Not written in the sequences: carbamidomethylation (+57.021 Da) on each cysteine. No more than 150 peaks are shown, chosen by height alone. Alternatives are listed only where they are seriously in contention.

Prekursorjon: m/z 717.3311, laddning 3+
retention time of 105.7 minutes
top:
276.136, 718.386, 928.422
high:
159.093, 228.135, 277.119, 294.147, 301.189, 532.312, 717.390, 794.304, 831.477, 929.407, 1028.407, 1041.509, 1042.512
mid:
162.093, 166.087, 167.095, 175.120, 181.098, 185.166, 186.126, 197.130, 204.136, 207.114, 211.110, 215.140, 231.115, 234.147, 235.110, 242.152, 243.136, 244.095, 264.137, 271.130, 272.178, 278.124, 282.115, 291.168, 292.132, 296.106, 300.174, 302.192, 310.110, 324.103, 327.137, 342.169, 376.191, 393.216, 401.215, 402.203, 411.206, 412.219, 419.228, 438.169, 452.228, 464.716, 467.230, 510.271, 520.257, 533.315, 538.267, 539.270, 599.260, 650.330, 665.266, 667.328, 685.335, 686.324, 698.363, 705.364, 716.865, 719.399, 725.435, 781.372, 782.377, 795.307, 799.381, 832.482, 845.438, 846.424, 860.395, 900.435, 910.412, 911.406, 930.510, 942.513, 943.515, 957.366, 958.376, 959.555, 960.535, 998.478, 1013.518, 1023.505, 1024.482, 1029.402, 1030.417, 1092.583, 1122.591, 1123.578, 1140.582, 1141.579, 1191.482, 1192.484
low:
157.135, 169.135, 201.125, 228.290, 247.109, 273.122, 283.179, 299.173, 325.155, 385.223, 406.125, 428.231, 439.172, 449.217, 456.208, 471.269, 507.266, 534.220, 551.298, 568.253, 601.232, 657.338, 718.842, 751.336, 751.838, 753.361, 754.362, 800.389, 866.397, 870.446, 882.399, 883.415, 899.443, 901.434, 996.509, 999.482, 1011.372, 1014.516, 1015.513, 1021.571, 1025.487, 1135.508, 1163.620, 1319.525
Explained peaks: 234.147: y2 +SK | 291.168: y3 +G | 419.228: y4 +Q | 532.312: y5 +L | 831.477: y7 +LW | 1122.591: y9 +YQ | 534.220: b4 | 665.266: b5 +M | 794.304: b6 +E | 957.366: b7 +Y | 1028.407: b8 +A | 1191.482: b9 +Y | 1319.525: b10 +Q | 866.397: b13++ +LWL | 401.215: y4-H2O | 402.203: y4-NH3 | 942.513: y8-NH3 | 471.269: y8-H2O++ | 1011.372: b8-NH3 | 273.122: int. QGS | 299.173: int. LQG | 406.125: int. MNC | 428.231: int. QLW | 159.093: immonium W | 533.315: y5 iso1 | 795.307: b6 iso1 | 832.482: y7 iso1 | 943.515: y8-NH3 iso1 | 958.376: b7 iso1 | 1029.402: b8 iso1 | 1192.484: b9 iso1
ID: KMNCMEYAYQLWLQGSK [90%]
Modifications: only the fixed ones
Theoretical neutral mass: 2148.9795 Da
Precursor error: -3.7 ppm
Share of listed intensity explained: 22%
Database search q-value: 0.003
Measured neutral mass: 2148.971 Da
Specificity: one end was not made by the enzyme

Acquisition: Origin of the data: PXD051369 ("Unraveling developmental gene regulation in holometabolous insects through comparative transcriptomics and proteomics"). The biological source of the sample is Bombyx mori. The sample: material: whole animal; time: egg, freshly laid (white); stage: egg. Digest: trypsin. The fragmentation method was HCD, and the measurements were made on Orbitrap Exploris 480.